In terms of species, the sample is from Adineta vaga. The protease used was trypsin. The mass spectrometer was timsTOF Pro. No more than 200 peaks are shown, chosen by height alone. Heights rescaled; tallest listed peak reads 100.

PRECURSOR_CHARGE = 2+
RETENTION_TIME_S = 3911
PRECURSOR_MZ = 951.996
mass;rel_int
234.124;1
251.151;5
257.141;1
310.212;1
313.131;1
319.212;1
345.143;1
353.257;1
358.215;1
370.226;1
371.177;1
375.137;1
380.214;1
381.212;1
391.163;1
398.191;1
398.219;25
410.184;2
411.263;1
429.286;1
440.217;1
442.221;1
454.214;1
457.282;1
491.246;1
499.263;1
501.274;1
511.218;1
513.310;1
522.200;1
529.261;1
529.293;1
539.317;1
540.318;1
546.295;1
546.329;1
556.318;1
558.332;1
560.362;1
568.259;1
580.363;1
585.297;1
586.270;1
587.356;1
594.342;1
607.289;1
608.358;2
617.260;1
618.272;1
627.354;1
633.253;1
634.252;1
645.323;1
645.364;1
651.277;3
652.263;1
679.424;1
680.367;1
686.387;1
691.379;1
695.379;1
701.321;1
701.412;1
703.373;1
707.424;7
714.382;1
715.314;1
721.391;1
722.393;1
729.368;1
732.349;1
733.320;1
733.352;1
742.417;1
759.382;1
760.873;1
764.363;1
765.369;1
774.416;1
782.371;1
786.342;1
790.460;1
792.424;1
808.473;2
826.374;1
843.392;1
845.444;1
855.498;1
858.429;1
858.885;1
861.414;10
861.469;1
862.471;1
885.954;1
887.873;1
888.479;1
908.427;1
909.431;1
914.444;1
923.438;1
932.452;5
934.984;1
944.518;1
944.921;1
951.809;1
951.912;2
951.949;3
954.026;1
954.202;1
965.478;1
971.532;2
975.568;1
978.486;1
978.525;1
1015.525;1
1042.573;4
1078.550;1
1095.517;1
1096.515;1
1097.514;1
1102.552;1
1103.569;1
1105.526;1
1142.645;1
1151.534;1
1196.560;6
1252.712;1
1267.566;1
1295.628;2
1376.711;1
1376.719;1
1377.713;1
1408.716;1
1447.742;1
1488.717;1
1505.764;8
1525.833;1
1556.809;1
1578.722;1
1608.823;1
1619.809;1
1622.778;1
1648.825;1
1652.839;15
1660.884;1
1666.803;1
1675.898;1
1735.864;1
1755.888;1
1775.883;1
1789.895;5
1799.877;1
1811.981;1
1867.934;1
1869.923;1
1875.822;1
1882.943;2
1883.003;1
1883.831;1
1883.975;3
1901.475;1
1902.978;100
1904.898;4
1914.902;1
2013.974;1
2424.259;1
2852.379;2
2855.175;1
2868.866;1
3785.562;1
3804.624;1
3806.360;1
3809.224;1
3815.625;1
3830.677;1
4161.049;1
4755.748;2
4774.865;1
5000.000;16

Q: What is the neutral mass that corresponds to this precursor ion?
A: Computed: 1901.977 Da. Method: (m/z − 1.00728) × 2.

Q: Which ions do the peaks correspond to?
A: [(251.151, "b2"), (310.212, "internal-PLV"), (345.143, "internal-SQE"), (358.215, "internal-FPL"), (370.226, "a3"), (371.177, "internal-PIC(+57.02)"), (398.219, "b3"), (411.263, "internal-PLVT"), (457.282, "internal-FPLV"), (491.246, "y4"), (580.363, "a5"), (608.358, "b5"), (645.364, "internal-PLVTYA"), (651.277, "y5"), (707.424, "b6"), (764.363, "y6"), (765.369, "y6 iso1"), (790.460, "b7-H2O"), (808.473, "b7"), (861.414, "y7"), (914.444, "y8-H2O"), (932.452, "y8"), (971.532, "b8"), (1042.573, "b9"), (1095.517, "y9"), (1096.515, "y9 iso1"), (1097.514, "y9 iso2"), (1196.560, "y10"), (1252.712, "b11"), (1295.628, "y11"), (1408.716, "y12"), (1505.764, "y13"), (1652.839, "y14"), (1789.895, "y15"), (1902.978, "precursor")]

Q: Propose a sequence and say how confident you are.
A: IHFPLVTYAPIC(+57.02)SQEK
Reliability: confident, 99%
Runners-up: nothing close

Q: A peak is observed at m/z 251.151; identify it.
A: You are looking at b2 at m/z 251.151, which corresponds to the first 2 residues (IH), charge 1+.

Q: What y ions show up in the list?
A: y4, y5, y6, y7, y8, y9, y10, y11, y12, y13, y14 and y15.

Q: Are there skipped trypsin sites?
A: There are none.